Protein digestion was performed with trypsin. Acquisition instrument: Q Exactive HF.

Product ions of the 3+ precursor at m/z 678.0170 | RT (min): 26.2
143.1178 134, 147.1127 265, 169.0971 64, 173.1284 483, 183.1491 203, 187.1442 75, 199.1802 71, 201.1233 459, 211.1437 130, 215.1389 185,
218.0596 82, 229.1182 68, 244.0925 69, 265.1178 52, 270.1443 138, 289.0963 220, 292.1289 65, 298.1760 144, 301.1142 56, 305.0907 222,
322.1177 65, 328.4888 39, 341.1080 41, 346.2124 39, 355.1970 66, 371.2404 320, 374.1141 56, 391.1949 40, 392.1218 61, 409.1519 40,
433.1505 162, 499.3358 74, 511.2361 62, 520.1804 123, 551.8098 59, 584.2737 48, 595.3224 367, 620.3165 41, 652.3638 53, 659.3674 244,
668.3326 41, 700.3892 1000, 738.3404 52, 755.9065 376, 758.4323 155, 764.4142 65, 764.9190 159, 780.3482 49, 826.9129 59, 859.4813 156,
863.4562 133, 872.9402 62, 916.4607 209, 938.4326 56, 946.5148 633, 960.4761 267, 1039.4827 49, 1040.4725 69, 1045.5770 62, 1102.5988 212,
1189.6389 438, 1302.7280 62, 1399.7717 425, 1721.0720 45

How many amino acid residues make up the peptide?
Its length is 19 residues.

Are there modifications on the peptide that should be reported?
Yes. Present: carbamidomethylation on C5 and carbamidomethylation on C15.

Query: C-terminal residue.
Arginine, i.e. R.

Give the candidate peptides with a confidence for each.
ISSGC[Carbamidomethyl]QPLSGVSTVC[Carbamidomethyl]KPVR
ID confidence: 0.99

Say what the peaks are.
* 173.1284 = a2
* 183.1491 = PL-CO internal
* 201.1233 = b2
* 211.1437 = PL internal
* 218.0596 = GC[Carbamidomethyl] internal
* 270.1443 = b3-H2O
* 289.0963 = C[Carbamidomethyl]Q internal
* 298.1760 = PLS internal
* 305.0907 = SGC[Carbamidomethyl] internal
* 355.1970 = PLSG internal
* 371.2404 = y3
* 392.1218 = SSGC[Carbamidomethyl] internal
* 433.1505 = SGC[Carbamidomethyl]Q internal
* 499.3358 = y4
* 551.8098 = y10^2+
* 595.3224 = y11^2+
* 659.3674 = y5
* 700.3892 = y13^2+
* 755.9065 = y14-NH3^2+
* 758.4323 = y6
* 764.4142 = y14^2+
* 859.4813 = y7
* 872.9402 = y16^2+
* 916.4607 = y17^2+
* 946.5148 = y8
* 1045.5770 = y9
* 1102.5988 = y10
* 1189.6389 = y11
* 1302.7280 = y12
* 1399.7717 = y13

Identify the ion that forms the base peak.
The peak at m/z 700.3892 is y13^2+: the last 13 residues (PLSGVSTVCKPVR), charge 2+.

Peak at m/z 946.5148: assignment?
m/z 946.5148 represents y8, namely the last 8 residues (STVCKPVR), charge 1+.

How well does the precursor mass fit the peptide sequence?
The calculated m/z is 678.0153, so the error is +2.5 ppm.